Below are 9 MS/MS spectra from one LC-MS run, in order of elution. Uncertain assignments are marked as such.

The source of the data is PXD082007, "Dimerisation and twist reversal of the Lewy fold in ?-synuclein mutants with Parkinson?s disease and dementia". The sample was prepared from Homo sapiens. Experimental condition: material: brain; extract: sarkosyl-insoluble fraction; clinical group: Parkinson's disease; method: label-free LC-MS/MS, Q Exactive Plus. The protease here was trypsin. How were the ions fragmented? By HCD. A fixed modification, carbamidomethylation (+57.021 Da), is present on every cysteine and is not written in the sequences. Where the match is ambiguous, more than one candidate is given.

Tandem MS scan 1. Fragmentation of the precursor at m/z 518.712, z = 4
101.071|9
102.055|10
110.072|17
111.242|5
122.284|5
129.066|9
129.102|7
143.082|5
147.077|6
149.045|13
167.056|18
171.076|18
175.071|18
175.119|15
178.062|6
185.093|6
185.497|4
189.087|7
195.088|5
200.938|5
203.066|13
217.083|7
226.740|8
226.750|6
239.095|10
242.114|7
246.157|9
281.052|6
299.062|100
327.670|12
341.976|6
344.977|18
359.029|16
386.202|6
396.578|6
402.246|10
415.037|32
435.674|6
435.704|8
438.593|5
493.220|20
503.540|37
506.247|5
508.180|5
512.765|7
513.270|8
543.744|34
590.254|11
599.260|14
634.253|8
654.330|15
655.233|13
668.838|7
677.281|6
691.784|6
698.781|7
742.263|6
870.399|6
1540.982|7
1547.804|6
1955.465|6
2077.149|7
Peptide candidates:
1. DSGHEESDQTDSEHDVQR picked at isotope +1: 99%
Peak identities: {"imm(Q)": 101.071, "imm(E)": 102.055, "imm(H)": 110.072, "a2": 175.071, "y1": 175.119, "b2": 203.066, "y5^2+": 327.670, "y3": 402.246, "y7^2+": 435.704, "y8^2+": 493.220, "b5-18": 508.180, "y9^2+": 543.744, "y10-17^2+": 599.260, "y5": 654.330, "b6": 655.233, "b7": 742.263, "y7": 870.399}

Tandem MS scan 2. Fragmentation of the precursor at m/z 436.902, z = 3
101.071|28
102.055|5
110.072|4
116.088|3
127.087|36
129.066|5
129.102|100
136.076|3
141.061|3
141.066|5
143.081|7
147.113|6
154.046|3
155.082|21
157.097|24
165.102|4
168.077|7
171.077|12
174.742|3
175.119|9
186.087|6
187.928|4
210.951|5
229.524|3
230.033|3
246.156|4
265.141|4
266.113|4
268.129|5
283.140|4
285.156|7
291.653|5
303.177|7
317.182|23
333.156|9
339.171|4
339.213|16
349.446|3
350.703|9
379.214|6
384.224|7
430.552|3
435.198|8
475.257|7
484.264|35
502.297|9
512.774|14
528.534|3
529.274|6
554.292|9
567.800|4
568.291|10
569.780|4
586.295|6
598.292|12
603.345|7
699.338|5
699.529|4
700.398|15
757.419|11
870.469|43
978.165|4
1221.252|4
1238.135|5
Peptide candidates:
1. GVQGPP[Oxidation]GPTGKP[Oxidation]GK: 75%
Peak identities: {"imm(Q)": 101.071, "internal-GP-28": 127.087, "a2": 129.102, "internal-P[Oxidation]G-28": 143.081, "y1": 147.113, "internal-GP": 155.082, "b2": 157.097, "internal-P[Oxidation]G": 171.077, "internal-QG": 186.087, "b3-17": 268.129, "internal-QGP": 283.140, "b3": 285.156, "y3": 317.182, "y7^2+": 350.703, "y8^2+": 379.214, "internal-PTGK": 384.224, "y10-18^2+": 475.257, "y10^2+": 484.264, "y5": 502.297, "y11^2+": 512.774, "internal-P[Oxidation]GPTGK": 554.292, "y12-18^2+": 567.800, "y12-17^2+": 568.291, "y6": 603.345, "y7": 700.398, "y8": 757.419, "y9": 870.469}

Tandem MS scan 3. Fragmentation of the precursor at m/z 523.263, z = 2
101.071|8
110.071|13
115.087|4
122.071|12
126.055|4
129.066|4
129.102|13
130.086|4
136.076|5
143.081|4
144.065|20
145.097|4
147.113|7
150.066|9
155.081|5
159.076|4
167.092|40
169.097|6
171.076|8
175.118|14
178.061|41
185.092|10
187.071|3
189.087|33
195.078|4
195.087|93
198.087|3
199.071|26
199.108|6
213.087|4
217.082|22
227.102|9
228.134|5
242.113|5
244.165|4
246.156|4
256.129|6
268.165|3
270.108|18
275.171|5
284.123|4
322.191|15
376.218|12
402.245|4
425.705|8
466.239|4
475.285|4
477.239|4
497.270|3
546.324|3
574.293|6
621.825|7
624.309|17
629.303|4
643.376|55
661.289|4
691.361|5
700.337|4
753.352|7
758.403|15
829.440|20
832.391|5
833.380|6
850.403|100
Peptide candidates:
1. DTADPAVTGAK: 99%
Peak identities: {"y1-18": 129.102, "y1-17": 130.086, "y1": 147.113, "a2": 189.087, "b2-18": 199.071, "b2": 217.082, "internal-PAV": 268.165, "b3-18": 270.108, "y3": 275.171, "internal-ADP": 284.123, "y7^2+": 322.191, "y4": 376.218, "y5": 475.285, "internal-PAVTGA": 497.270, "y6": 546.324, "y7": 643.376, "y8": 758.403, "y9": 829.440}

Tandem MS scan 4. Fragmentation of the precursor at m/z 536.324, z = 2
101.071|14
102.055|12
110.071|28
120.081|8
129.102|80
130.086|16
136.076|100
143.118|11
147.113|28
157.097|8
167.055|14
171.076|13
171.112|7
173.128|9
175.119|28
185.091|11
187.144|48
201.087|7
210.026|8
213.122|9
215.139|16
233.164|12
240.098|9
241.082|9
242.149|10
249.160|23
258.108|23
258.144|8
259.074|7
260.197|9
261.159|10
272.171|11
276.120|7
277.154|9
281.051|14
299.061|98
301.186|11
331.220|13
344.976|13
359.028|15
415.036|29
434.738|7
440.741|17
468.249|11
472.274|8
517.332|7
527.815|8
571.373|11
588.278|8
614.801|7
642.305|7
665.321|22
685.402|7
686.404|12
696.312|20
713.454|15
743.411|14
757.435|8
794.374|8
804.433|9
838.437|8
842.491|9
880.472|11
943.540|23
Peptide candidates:
1. KTEPVGTVLK: 90%
Peak identities: {"imm(E)": 102.055, "y1-18": 129.102, "y1-17": 130.086, "y1": 147.113, "b2-17": 213.122, "y2": 260.197, "y9^2+": 472.274, "y5": 517.332, "precursor-17^2+": 527.815, "y7": 713.454, "y8": 842.491, "y9": 943.540}

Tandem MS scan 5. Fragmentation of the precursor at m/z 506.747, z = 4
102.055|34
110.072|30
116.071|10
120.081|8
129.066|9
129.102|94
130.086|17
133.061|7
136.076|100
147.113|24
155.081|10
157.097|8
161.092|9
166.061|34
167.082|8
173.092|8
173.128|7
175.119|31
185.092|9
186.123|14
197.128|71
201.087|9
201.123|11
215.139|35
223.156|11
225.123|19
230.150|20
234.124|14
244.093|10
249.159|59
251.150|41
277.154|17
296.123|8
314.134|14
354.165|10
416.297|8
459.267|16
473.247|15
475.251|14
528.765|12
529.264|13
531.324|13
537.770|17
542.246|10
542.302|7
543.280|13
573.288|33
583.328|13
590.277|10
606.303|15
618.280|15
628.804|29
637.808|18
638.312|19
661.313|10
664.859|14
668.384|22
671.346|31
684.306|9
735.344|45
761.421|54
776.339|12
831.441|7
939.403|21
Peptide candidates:
1. TKPSELDQGKYDADDNVK picked at isotope +1: 99%
Peak identities: {"imm(E)": 102.055, "y1-18": 129.102, "y1-17": 130.086, "imm(Y)": 136.076, "y1": 147.113, "b2": 230.150, "y4": 475.251, "b5": 543.280, "y5": 590.277, "y11-17^2+": 618.280, "y6": 661.313, "y12^2+": 684.306, "y7": 776.339, "y8": 939.403}

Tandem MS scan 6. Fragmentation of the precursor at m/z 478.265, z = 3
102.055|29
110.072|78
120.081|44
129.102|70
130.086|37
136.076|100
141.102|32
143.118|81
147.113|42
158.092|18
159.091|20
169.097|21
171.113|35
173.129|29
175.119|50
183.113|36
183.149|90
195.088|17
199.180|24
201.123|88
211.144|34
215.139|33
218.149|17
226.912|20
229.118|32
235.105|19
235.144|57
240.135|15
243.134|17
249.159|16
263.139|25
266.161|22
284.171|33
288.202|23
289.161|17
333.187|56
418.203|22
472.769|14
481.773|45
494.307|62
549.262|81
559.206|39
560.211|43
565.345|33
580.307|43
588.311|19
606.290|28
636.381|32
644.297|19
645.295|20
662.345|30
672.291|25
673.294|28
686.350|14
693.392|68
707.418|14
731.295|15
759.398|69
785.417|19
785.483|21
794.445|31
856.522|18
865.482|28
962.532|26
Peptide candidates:
1. LDLEPASAAAPLHK: 99%
Peak identities: {"imm(E)": 102.055, "imm(H)": 110.072, "y1-18": 129.102, "y1-17": 130.086, "y1": 147.113, "a2": 201.123, "b2": 229.118, "internal-AAP": 240.135, "y2-18": 266.161, "y2": 284.171, "y10-18^2+": 472.769, "y10^2+": 481.773, "y4": 494.307, "y5": 565.345, "y6": 636.381, "y7": 707.418, "y8": 794.445, "y9": 865.482, "y10": 962.532}

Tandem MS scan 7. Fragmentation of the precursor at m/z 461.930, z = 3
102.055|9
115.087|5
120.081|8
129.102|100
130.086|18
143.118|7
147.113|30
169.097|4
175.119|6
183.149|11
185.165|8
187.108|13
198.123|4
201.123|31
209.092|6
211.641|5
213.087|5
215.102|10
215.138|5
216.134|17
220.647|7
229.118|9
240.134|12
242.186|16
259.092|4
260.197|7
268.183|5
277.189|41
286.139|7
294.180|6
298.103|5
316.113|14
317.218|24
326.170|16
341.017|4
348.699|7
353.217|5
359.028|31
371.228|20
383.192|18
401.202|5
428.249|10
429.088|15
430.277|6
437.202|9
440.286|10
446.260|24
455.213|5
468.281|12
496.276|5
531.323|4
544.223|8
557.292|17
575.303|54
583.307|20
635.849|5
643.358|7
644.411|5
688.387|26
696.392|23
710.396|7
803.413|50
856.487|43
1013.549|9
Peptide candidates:
1. IKEPIDIEEGIK: 99%
Peak identities: {"imm(E)": 102.055, "y1-18": 129.102, "y1-17": 130.086, "y1": 147.113, "b2": 242.186, "y2": 260.197, "internal-EEG-18": 298.103, "internal-EEG": 316.113, "y3": 317.218, "internal-PID": 326.170, "b6^2+": 348.699, "b3-18": 353.217, "b3": 371.228, "y4-18": 428.249, "a4": 440.286, "y4": 446.260, "internal-EPID": 455.213, "b4": 468.281, "y5-18": 557.292, "y5": 575.303, "y11^2+": 635.849, "y6": 688.387, "b6": 696.392, "y7": 803.413, "y9": 1013.549}

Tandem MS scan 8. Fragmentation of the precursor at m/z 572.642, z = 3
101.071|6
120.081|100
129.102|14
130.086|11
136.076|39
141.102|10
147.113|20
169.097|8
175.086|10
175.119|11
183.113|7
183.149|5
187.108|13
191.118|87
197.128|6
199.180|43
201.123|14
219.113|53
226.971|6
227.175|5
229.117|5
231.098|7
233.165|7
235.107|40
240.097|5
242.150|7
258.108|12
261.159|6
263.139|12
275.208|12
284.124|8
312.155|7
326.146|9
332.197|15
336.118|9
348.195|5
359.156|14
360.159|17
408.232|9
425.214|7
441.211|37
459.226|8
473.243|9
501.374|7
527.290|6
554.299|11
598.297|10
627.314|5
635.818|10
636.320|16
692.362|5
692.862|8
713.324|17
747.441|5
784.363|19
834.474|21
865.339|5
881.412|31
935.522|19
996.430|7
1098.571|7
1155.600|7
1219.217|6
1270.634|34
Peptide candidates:
1. AFLIN[Deamidated]GYTSMDLLKK picked at isotope +1: 90%
Peak identities: {"imm(F)": 120.081, "y1-18": 129.102, "y1-17": 130.086, "imm(Y)": 136.076, "y1": 147.113, "a2": 191.118, "internal-LI-28": 199.180, "internal-IN[Deamidated]-28": 201.123, "b2": 219.113, "internal-LI": 227.175, "internal-IN[Deamidated]": 229.117, "internal-FL-28": 233.165, "internal-FL": 261.159, "y2": 275.208, "b3": 332.197, "internal-N[Deamidated]GY": 336.118, "internal-MDL": 360.159, "internal-MDLL": 473.243, "y4": 501.374, "y11^2+": 635.818, "y11^2+ 13C": 636.320, "y12^2+": 692.362, "y12^2+ 13C": 692.862, "y6": 747.441, "y7": 834.474, "y8": 935.522, "y10": 1155.600, "y11": 1270.634}

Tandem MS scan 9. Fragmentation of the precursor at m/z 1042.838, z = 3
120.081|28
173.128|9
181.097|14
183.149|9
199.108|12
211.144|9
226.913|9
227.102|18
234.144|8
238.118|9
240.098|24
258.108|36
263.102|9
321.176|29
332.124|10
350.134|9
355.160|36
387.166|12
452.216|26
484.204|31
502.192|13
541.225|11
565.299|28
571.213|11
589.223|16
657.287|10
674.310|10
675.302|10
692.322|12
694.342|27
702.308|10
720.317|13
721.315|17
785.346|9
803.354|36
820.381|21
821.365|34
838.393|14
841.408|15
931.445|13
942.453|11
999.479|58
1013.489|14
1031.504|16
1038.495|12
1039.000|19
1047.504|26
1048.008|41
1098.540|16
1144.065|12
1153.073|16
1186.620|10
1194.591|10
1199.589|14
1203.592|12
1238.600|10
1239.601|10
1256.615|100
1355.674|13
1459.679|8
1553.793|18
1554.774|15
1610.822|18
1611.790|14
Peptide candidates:
1. EQFDSLTPLPEQEGPTVGTVGTFELMSSK picked at isotope +2: 65%
2. EQFDSLTPLPEQ[Deamidated]EGPTVGTVGTFELMSSK picked at isotope +1: 35%
The extra dalton could be deamidation or an isotope peak.
Peak identities (top candidate): {"imm(F)": 120.081, "internal-TP-18": 181.097, "internal-PL-28": 183.149, "internal-TP": 199.108, "internal-PL": 211.144, "internal-PE": 227.102, "y2": 234.144, "b2-18": 240.098, "b2": 258.108, "internal-FD": 263.102, "y3": 321.176, "internal-FDS-18": 332.124, "internal-FDS": 350.134, "internal-PEQ": 355.160, "b3-18": 387.166, "y4": 452.216, "internal-PEQE": 484.204, "b4-18": 502.192, "internal-PEQEG": 541.225, "y5": 565.299, "b5-18": 589.223, "a6": 692.322, "y6": 694.342, "b6-18": 702.308, "b6": 720.317, "b6 13C": 721.315, "b7-18": 803.354, "b7": 821.365, "y7": 841.408, "y8": 942.453, "y9": 999.479, "b9-18": 1013.489, "b9": 1031.504, "y20-18^2+": 1038.495, "y20-17^2+": 1039.000, "y20^2+": 1047.504, "y20^2+ 13C": 1048.008, "y10": 1098.540, "y22-17^2+": 1144.065, "y23-17^2+": 1194.591, "y11": 1199.589, "y12-18": 1238.600, "y12-18 13C": 1239.601, "y12": 1256.615, "y13": 1355.674, "y15": 1553.793, "y16": 1610.822}